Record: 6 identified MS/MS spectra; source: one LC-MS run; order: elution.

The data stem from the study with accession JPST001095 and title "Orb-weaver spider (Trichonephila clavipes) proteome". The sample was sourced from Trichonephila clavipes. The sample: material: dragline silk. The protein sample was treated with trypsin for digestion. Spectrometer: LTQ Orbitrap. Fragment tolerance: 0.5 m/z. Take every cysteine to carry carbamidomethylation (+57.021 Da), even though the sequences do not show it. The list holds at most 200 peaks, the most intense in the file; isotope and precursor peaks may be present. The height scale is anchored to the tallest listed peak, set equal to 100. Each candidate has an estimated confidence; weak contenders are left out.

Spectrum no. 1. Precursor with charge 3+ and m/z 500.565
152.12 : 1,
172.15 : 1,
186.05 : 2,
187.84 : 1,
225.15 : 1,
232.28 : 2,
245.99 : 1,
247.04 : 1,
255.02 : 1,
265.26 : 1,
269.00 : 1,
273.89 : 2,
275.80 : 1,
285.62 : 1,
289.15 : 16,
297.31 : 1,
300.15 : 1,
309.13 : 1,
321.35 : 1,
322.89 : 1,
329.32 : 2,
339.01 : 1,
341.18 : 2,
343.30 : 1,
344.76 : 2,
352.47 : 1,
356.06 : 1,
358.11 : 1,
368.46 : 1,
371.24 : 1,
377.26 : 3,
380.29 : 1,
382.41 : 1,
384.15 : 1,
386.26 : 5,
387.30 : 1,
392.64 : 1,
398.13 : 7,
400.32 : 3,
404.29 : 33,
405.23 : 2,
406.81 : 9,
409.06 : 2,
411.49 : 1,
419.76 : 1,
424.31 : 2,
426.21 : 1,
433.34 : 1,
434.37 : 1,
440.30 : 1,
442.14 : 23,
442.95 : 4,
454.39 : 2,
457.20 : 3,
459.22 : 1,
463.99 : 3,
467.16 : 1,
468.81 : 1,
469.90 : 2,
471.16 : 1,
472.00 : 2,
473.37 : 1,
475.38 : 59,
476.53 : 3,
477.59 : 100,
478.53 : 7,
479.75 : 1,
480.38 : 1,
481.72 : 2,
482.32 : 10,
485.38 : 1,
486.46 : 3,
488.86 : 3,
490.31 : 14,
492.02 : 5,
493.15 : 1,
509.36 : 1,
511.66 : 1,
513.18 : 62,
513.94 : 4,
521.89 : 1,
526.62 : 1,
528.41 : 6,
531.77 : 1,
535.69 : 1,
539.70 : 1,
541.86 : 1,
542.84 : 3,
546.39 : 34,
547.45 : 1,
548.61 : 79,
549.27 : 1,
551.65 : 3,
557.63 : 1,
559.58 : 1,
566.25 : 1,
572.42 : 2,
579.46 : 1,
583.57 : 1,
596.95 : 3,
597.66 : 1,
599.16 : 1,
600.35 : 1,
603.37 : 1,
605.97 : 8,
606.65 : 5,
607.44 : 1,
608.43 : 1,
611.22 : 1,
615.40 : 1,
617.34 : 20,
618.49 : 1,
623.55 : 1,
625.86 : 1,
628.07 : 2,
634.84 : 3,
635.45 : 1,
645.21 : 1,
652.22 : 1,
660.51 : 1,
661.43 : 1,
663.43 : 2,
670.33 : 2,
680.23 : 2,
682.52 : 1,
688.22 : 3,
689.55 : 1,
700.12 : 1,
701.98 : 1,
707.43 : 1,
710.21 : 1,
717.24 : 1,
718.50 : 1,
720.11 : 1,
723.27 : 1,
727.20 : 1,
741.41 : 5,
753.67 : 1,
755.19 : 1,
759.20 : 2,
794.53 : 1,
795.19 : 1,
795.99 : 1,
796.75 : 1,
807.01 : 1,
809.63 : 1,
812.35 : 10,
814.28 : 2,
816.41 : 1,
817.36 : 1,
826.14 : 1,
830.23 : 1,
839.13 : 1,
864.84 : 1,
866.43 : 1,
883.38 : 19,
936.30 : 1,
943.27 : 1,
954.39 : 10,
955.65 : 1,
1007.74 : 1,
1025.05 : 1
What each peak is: y2 +GR = 232.28 | y3 +G = 289.15 | y4 +D = 404.29 | y5 +A = 475.38 | y6 +A = 546.39 | y7 +A = 617.34 | y8 +A = 688.22 | y9 +A = 759.20 | b5 = 398.13 | b11 = 812.35 | b12 +A = 883.38 | b12^2 = 442.14 | b13 +A = 954.39 | b13^2 = 477.59 | b14^2 +A = 513.18 | b15^2 +A = 548.61 | b17^2 +DG = 634.84 | y4-H2O = 386.26 | y6-H2O = 528.41 | b11^2 or y10-H2O^2 = 406.81 | y4-H2O 13C = 387.30 | y4 13C = 405.23 | y5 13C = 476.53 | y6 13C = 547.45 | y7 13C = 618.49
Top candidate: GPGGESGGAAAAAAADGGR
Confidence: fairly high, 95%
Chemical formula: C58H94N22O25; Calculated monoisotopic mass: 1498.6760 Da; Share of listed intensity explained: 72%; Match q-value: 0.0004; Precursor neutral mass: 1498.673 Da

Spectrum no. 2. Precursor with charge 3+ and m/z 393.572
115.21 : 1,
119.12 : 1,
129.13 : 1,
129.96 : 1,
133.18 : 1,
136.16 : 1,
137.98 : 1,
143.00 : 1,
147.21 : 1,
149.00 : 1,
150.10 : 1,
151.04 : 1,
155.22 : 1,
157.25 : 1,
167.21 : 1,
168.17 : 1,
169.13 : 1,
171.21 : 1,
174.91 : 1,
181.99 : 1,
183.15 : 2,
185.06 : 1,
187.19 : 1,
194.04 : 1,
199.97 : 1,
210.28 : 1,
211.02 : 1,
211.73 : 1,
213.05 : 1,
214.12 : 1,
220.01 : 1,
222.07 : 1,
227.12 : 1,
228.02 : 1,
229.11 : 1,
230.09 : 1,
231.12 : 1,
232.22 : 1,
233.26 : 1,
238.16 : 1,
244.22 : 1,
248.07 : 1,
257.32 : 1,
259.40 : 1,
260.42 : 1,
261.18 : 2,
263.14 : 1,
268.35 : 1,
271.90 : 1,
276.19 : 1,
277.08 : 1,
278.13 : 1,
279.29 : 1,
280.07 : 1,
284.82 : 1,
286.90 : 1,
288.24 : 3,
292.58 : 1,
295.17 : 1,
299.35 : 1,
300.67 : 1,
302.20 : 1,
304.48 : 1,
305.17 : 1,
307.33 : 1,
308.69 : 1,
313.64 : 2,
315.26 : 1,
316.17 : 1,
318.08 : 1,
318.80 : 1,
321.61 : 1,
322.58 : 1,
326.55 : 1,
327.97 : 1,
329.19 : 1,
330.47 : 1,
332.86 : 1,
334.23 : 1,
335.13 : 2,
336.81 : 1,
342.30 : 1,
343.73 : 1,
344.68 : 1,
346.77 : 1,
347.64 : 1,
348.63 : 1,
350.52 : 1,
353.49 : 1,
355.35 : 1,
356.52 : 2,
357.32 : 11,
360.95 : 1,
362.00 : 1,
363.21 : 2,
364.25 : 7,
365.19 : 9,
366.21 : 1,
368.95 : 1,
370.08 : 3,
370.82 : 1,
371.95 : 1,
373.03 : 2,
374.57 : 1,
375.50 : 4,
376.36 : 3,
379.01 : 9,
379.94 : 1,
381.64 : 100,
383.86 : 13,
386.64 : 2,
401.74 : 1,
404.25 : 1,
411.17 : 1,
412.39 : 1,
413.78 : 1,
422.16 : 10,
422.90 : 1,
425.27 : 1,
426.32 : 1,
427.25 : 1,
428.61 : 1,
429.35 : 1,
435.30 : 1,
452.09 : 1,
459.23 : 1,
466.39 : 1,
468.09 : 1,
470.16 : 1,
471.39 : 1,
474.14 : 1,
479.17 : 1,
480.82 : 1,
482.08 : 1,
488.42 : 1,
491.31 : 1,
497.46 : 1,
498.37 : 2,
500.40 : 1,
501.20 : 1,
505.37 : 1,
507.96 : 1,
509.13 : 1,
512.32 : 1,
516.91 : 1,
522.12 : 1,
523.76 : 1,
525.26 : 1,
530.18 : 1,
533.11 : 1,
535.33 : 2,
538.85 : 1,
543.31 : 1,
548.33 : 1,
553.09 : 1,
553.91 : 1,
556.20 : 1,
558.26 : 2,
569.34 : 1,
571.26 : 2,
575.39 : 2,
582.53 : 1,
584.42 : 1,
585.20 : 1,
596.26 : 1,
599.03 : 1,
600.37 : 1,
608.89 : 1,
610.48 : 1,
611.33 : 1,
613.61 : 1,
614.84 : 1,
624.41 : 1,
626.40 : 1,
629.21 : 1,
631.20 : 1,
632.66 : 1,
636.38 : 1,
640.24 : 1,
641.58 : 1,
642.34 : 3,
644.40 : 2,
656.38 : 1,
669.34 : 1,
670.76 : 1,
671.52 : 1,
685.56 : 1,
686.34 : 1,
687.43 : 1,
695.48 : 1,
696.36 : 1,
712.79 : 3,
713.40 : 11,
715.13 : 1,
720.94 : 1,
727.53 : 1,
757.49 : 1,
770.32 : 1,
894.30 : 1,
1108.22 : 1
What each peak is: y3 +STK = 335.13 | y4 +S = 422.16 | b6 = 644.40 | b7^2 +I = 379.01 | b7-H2O^2 = 370.08
Top candidate: KLLTSTISSTK
Confidence: fairly high, 90%
Chemical formula: C51H95N13O18; Calculated monoisotopic mass: 1177.6918 Da; Share of listed intensity explained: 9%; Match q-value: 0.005; Precursor neutral mass: 1177.694 Da

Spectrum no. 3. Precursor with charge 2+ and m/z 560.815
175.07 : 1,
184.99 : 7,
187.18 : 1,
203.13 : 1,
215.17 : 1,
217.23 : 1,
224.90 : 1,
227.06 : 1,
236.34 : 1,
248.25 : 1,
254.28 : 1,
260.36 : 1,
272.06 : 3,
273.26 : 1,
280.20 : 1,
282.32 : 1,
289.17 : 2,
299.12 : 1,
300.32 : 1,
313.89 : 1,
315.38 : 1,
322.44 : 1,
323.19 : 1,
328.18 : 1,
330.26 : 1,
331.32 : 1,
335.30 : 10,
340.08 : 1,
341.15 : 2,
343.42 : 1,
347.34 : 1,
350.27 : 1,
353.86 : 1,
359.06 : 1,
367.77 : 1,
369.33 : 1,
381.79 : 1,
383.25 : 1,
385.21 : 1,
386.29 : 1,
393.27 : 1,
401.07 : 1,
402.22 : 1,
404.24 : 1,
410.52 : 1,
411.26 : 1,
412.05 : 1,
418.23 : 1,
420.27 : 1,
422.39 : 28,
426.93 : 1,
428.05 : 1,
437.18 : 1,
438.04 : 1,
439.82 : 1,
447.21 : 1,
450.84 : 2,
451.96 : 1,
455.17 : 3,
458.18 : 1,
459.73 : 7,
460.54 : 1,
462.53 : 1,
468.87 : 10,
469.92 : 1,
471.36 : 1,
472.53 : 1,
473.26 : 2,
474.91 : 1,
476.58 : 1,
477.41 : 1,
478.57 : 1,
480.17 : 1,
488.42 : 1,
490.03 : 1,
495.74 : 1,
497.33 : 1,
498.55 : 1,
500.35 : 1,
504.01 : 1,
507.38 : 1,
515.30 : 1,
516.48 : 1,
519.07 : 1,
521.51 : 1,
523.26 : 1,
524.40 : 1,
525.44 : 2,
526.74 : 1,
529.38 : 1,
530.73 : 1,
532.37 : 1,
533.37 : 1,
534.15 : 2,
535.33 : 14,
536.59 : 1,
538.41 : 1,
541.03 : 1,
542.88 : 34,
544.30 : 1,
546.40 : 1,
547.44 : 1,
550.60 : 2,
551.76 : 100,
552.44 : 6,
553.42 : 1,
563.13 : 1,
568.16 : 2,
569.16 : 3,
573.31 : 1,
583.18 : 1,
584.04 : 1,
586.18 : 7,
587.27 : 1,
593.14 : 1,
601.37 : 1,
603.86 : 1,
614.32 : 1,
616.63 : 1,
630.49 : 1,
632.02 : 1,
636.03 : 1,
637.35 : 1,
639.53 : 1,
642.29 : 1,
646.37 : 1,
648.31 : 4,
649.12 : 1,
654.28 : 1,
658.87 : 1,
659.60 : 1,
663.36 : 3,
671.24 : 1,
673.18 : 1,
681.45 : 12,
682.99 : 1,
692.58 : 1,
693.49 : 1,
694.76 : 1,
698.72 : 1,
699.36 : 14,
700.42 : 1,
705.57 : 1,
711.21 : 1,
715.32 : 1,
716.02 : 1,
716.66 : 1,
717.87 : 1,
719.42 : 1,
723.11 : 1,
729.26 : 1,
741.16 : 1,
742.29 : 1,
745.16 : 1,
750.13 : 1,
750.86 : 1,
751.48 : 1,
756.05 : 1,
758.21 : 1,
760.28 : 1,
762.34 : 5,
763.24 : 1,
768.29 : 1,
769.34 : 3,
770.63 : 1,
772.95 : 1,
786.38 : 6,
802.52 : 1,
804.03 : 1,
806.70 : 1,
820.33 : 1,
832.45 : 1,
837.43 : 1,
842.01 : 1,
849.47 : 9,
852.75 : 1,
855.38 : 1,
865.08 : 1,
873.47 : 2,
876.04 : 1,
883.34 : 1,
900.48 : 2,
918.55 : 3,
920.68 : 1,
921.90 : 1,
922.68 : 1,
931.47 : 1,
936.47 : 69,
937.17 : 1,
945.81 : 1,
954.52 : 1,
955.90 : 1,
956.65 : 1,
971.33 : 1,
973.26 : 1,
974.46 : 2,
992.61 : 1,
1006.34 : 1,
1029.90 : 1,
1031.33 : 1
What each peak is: y3 +STK = 335.30 | y5 +IS = 535.33 | y6 +L = 648.31 | y7 +N = 762.34 | y8 +S = 849.47 | y9 +S = 936.47 | y9^2 = 468.87 | b2 +AL = 184.99 | b3 +S = 272.06 | b6 +SNL = 586.18 | b7 +I = 699.36 | b8 +S = 786.38 | b10 +ST = 974.46 | y9-H2O = 918.55 | y9-H2O^2 = 459.73 | b5-H2O = 455.17 | b6-H2O = 568.16 | b6-NH3 = 569.16 | b7-H2O = 681.45 | b8-NH3 = 769.34 | parent-H2O^2 = 551.76 | b6 13C = 587.27 | y6 13C = 649.12 | b7 13C = 700.42 | y7 13C = 763.24
Top candidate: ALSSNLISSTK
Confidence: high, 99%
Chemical formula: C47H85N13O18; Calculated monoisotopic mass: 1119.6136 Da; Share of listed intensity explained: 69%; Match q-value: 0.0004; Precursor neutral mass: 1119.615 Da

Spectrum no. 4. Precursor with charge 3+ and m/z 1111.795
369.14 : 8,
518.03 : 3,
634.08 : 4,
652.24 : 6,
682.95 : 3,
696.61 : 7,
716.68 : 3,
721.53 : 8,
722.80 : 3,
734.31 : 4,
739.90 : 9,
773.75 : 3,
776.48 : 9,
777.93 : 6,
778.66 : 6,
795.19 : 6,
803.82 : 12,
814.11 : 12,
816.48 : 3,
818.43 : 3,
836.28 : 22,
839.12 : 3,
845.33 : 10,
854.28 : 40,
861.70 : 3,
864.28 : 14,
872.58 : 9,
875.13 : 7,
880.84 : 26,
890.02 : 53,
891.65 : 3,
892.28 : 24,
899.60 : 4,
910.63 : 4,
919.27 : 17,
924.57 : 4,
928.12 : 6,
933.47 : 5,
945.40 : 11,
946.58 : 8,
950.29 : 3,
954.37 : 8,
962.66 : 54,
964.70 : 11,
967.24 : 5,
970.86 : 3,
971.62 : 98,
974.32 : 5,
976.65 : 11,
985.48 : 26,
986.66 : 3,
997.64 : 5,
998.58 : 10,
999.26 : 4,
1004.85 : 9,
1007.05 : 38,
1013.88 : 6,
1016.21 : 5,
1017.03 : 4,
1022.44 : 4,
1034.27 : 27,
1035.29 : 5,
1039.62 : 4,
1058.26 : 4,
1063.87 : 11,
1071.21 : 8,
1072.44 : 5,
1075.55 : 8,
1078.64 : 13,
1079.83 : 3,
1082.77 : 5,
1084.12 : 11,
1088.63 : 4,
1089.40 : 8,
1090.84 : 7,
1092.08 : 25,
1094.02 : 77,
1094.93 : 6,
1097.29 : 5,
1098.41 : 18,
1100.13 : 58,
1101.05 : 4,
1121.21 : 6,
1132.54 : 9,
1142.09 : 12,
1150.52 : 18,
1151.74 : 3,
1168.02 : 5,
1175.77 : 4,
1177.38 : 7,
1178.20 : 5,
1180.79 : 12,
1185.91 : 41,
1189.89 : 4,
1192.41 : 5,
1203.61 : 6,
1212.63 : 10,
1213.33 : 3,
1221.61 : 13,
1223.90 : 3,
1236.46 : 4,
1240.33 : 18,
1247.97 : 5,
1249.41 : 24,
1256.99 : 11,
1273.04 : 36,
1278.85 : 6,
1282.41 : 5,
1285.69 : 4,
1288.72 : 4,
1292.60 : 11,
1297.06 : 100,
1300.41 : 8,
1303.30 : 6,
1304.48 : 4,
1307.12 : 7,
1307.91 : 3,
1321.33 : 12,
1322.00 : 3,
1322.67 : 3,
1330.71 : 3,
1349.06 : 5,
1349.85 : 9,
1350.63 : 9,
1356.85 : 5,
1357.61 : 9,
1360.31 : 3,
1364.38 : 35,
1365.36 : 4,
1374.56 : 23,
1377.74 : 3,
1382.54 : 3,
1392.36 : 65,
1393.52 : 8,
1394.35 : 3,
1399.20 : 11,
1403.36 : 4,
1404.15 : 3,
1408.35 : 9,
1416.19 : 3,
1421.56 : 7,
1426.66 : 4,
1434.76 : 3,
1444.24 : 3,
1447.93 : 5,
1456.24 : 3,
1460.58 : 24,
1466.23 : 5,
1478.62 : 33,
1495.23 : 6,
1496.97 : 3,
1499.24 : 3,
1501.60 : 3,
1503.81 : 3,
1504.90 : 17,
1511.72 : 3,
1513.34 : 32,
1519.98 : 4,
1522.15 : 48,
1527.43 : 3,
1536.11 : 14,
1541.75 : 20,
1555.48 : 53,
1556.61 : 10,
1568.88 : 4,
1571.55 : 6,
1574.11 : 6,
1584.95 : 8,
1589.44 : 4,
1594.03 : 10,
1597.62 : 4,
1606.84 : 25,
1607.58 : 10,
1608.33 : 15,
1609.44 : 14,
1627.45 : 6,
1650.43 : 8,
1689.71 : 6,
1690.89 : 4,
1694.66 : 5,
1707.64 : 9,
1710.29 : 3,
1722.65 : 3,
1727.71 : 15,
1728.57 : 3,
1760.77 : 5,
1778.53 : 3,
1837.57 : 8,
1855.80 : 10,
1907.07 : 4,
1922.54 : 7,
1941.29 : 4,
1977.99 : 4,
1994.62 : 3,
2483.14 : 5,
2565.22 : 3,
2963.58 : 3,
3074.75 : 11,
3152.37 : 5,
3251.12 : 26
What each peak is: y6 = 634.08 | y8 +DS = 836.28 | y10 +NQ = 1078.64 | y11 +N = 1192.41 | y13 +GD = 1364.38 | y14 +N = 1478.62 | y14^2 = 739.90 | y15 +Q = 1606.84 | y15^2 = 803.82 | y16 +T = 1707.64 | y16^2 = 854.28 | y17 +A = 1778.53 | y17^2 = 890.02 | y18^2 +Y = 971.62 | y19^2 +A = 1007.05 | y20^2 +L = 1063.87 | y22^2 +SS = 1150.52 | y24^2 +AA = 1221.61 | y25^2 +A = 1256.99 | y26^2 +S = 1300.41 | y27^2 +N = 1357.61 | y28^2 +Q = 1421.56 | y31^2 +GGD = 1536.11 | b7 = 734.31 | b9 +SA = 892.28 | b11 +AA = 1034.27 | b12 +S = 1121.21 | b14 +SL = 1321.33 | b15 +A = 1392.36 | b16 +Y = 1555.48 | b17^2 +A = 814.11 | b18 +T = 1727.71 | b19 +Q = 1855.80 | b20^2 +N = 985.48 | b21^2 +G = 1013.88 | b25^2 = 1249.41 | b26^2 +D = 1307.12 | b28^2 +SD = 1408.35 | b30^2 +DL = 1522.15 | y14-H2O = 1460.58 | y16-H2O^2 = 845.33 | y17-H2O^2 = 880.84 | y24-H2O^2 = 1212.63 | b11-H2O = 1016.21 | b15-H2O = 1374.56 | b19-H2O = 1837.57 | b19-H2O^2 = 919.27 | b20-H2O^2 = 976.65 | b21-H2O^2 = 1004.85 | b25-H2O^2 = 1240.33 | b28-H2O^2 = 1399.20 | b30-H2O^2 = 1513.34 | b31-H2O^2 = 1541.75 | b18^2 or a9 = 864.28 | y21-NH3^2 or y21-H2O^2 = 1098.41 | y23^2 or b24^2 = 1185.91 | b32^2 or y32^2 = 1594.03 | b11-H2O 13C = 1017.03 | b11 13C = 1035.29 | y10 13C = 1079.83 | y13 13C = 1365.36 | b15 13C = 1393.52 | b16 13C = 1556.61 | b18 13C = 1728.57
Top candidate: M[+15.9949]DGGDQNSAAASSLAYATQNGDNNQDSDDLGSK
Confidence: high, 99%
Chemical formula: C129H201N41O61S; Calculated monoisotopic mass: 3332.3607 Da; Share of listed intensity explained: 52%; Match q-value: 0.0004; Precursor neutral mass: 3332.363 Da

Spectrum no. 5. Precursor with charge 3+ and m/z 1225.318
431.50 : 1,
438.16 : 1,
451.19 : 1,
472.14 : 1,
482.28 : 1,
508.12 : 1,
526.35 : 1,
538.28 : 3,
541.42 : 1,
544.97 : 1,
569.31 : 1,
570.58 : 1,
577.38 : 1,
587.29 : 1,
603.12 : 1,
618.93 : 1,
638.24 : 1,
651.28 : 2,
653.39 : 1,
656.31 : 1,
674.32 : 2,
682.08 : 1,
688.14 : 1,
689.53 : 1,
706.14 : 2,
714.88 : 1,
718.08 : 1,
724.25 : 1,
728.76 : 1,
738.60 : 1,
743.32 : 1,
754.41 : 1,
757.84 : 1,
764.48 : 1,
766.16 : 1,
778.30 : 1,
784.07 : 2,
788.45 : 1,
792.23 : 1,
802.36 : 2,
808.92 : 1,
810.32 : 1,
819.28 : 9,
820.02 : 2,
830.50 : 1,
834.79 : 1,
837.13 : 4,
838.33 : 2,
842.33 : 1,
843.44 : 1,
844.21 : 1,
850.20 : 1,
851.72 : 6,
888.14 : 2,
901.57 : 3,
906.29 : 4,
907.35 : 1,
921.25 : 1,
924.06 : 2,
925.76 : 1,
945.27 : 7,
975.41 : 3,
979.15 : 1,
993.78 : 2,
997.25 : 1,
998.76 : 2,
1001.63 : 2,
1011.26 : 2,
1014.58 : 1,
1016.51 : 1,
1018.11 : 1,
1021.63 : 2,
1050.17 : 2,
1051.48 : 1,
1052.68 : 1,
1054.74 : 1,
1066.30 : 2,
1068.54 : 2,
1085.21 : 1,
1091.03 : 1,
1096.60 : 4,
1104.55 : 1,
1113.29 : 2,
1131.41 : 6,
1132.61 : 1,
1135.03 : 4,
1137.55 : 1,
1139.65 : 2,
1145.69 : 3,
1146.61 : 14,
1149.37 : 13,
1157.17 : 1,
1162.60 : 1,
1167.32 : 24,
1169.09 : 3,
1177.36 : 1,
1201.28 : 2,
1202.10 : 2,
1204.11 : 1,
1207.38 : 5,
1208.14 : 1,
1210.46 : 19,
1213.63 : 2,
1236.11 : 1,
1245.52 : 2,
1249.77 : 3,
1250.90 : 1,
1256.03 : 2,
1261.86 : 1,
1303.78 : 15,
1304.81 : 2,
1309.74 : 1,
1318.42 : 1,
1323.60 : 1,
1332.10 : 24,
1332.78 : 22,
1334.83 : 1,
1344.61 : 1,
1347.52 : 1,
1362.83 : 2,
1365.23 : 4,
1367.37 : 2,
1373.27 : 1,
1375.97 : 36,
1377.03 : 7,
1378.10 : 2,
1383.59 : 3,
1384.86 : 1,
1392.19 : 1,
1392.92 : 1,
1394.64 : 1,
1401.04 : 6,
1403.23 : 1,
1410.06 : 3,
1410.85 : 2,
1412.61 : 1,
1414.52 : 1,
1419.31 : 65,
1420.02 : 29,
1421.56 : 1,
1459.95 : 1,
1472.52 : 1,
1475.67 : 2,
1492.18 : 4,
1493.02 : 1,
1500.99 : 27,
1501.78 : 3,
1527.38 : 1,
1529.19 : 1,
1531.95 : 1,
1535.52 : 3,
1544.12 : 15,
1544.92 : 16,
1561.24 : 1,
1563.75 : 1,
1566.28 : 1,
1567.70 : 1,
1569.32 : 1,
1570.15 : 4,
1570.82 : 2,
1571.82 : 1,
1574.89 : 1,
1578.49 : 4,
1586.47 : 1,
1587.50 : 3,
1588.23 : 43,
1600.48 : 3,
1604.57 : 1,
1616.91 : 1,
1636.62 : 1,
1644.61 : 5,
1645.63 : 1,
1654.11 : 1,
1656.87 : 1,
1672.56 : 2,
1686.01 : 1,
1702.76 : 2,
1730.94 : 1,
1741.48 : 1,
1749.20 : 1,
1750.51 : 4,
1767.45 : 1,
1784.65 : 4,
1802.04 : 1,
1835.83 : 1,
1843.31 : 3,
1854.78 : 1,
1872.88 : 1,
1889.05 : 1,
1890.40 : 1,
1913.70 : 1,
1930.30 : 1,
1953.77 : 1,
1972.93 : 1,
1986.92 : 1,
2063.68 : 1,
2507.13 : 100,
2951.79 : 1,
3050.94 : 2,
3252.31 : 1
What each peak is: y4 = 538.28 | y7 +SLL = 851.72 | y9 +VA = 1021.63 | y11 +DI = 1249.77 | y12 +L = 1362.83 | y13 +L = 1475.67 | y16^2 +VQV = 901.57 | y17^2 +S = 945.27 | y20^2 +CEI = 1146.61 | y21^2 +E = 1210.46 | y22 +S = 2507.13 | y23^2 +V = 1303.78 | y24^2 +G = 1332.10 | y25^2 +S = 1375.97 | y26^2 +S = 1419.31 | y27^2 +Y = 1500.99 | y28^2 +S = 1544.12 | y29^2 +S = 1588.23 | y30^3 +I = 1096.60 | b7 = 674.32 | b10 +YSS = 1011.26 | b11 +G = 1068.54 | b12 +V = 1167.32 | b14 +SE = 1383.59 | b33^2 = 1750.51 | y28-H2O^2 = 1535.52 | b8-H2O = 819.28 | b9-H2O = 906.29 | b12-H2O = 1149.37 | b9-H2O 13C = 907.35 | y11 13C = 1250.90
Top candidate: GISEISSYSSGVSECEISVQVLLDIVASLLHILR
Confidence: high, 99%
Chemical formula: C161H269N41O54S; Calculated monoisotopic mass: 3672.9284 Da; Share of listed intensity explained: 61%; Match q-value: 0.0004; Precursor neutral mass: 3672.932 Da

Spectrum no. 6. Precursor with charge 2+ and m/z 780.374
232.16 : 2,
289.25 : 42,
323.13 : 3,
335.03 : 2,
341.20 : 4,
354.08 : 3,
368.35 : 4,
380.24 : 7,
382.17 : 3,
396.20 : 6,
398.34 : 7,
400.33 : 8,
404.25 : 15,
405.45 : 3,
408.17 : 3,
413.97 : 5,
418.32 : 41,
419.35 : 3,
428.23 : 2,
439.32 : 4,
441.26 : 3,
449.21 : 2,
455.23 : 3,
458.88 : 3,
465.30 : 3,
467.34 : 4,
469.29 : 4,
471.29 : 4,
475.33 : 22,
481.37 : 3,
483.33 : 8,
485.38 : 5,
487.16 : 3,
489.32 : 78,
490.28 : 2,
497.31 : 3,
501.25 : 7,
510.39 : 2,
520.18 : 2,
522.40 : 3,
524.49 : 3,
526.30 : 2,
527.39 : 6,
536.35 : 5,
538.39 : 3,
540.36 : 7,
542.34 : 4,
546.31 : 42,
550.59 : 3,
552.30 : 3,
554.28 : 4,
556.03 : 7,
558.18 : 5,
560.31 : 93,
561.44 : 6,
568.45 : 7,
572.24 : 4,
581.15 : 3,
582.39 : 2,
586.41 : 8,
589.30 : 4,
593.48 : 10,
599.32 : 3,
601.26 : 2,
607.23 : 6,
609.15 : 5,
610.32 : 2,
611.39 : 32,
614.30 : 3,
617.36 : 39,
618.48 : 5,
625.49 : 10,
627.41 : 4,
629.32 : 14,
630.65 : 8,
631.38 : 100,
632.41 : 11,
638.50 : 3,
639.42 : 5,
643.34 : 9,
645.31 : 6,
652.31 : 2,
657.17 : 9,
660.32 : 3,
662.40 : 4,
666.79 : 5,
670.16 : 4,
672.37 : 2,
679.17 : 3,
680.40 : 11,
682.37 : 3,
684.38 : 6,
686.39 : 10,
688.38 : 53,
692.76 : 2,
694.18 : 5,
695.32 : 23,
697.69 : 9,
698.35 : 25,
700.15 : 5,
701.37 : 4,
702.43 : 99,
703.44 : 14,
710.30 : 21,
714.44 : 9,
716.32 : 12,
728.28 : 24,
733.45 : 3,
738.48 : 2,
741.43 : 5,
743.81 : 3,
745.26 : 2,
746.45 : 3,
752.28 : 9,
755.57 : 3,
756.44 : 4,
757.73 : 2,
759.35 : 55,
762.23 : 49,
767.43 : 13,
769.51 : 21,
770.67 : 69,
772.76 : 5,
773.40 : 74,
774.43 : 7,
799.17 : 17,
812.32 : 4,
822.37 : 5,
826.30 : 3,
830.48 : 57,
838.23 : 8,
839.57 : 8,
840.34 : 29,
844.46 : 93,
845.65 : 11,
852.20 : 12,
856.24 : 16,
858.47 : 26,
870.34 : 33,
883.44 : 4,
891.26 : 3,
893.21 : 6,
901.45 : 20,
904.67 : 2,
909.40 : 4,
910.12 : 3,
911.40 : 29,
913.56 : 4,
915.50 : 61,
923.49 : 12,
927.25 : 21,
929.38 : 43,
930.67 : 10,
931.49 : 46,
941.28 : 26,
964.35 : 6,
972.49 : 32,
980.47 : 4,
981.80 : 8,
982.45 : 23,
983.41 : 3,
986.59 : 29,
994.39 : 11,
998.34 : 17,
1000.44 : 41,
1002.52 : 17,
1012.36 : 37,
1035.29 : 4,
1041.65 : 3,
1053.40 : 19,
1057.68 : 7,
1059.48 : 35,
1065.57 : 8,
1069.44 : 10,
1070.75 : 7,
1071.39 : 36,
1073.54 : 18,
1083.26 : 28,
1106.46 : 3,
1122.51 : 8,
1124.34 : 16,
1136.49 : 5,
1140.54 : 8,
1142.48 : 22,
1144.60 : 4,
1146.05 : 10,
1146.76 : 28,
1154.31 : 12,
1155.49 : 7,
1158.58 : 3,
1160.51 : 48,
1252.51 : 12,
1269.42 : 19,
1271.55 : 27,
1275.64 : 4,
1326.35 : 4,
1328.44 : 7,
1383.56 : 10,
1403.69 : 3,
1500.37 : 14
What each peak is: y2 +GR = 232.16 | y3 +G = 289.25 | y4 +E = 418.32 | y5 +A = 489.32 | y6 +A = 560.31 | y7 +A = 631.38 | y8 +A = 702.43 | y9 +A = 773.40 | y10 +A = 844.46 | y11 +S = 931.49 | y12 +A = 1002.52 | y13 +G = 1059.48 | y14 +S = 1146.76 | y15 +E = 1275.64 | y17^2 +GG = 695.32 | b6 = 501.25 | b7 +G = 558.18 | b8 +A = 629.32 | b9 +S = 716.32 | b11 +AA = 858.47 | b12 +A = 929.38 | b13 +A = 1000.44 | b14 +A = 1071.39 | b15 +A = 1142.48 | b16 +E = 1271.55 | y5-H2O = 471.29 | y6-H2O = 542.34 | y8-H2O = 684.38 | y9-NH3 = 756.44 | y11-H2O = 913.56 | b5-H2O = 396.20 | b6-H2O = 483.33 | b7-H2O = 540.36 | b8-H2O = 611.39 | b9-H2O = 698.35 | b10-H2O = 769.51 | b11-H2O = 840.34 | b12-H2O = 911.40 | b13-H2O = 982.45 | b14-H2O = 1053.40 | y4 13C = 419.35 | y5 13C = 490.28 | y6 13C = 561.44 | y7 13C = 632.41 | y8 13C = 703.44 | y9 13C = 774.43 | y10 13C = 845.65 | b13-H2O 13C = 983.41
Top candidate: GLGGESGASAAAAAAEGGR
Confidence: high, 99%
Chemical formula: C61H102N22O26; Calculated monoisotopic mass: 1558.7336 Da; Share of listed intensity explained: 46%; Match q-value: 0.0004; Precursor neutral mass: 1558.733 Da